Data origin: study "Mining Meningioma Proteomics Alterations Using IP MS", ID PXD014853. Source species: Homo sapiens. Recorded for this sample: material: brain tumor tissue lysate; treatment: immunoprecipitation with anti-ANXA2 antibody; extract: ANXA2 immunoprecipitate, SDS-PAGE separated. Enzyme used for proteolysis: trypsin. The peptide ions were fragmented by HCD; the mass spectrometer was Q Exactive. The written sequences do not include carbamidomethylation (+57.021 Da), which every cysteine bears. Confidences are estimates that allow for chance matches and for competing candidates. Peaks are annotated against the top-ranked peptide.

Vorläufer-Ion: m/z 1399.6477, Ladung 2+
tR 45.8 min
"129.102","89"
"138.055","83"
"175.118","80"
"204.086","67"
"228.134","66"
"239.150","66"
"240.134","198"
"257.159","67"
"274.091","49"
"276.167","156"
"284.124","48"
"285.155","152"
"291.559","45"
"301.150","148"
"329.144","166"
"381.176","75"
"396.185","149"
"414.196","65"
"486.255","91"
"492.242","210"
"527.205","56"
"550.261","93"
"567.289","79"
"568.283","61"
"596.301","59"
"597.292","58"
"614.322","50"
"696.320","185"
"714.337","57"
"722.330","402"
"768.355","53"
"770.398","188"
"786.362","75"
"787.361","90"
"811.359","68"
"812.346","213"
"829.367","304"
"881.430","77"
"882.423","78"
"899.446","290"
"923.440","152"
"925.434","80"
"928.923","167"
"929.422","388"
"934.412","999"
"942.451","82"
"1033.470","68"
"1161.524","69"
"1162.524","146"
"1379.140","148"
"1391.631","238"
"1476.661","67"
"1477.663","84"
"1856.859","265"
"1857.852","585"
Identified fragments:
m/z 175.12: y1 +R
m/z 276.17: y2 +T
m/z 492.24: y4 +SE
m/z 722.33: y6 +TE
m/z 934.41: y8 +PD
m/z 1033.47: y9 +V
m/z 1161.52: y10 +Q
m/z 1476.66: y13 +LSD
m/z 1856.86: y17
m/z 928.92: y17^2
m/z 414.20: b4
m/z 714.34: b6 +K(carb)E
m/z 829.37: b7 +D
m/z 942.45: b8 +I
m/z 787.36: y14-18^2
m/z 396.19: b4-18
m/z 567.29: b5-18
m/z 568.28: b5-17
m/z 696.32: b6-18
m/z 811.36: b7-18
m/z 812.35: b7-17
m/z 925.43: b8-17
m/z 228.13: internal VQ
m/z 284.12: internal PAD
m/z 285.16: internal GVQ
m/z 301.15: internal K(carb)E
m/z 381.18: internal PPAD
m/z 1477.66: y13 13C
m/z 1857.85: y17 13C
Proposed sequence: EGVQK(carb)EDIPPADLSDQVPDTESETR
Reliability: likely
Not ruled out: (carb)-EGVQKEDIPPADLSDQVPDTESETR (unlikely)
From protein: Complement C3 (C3, P01024)
Taxon: Homo sapiens
Precursor neutral mass: 2797.281 Da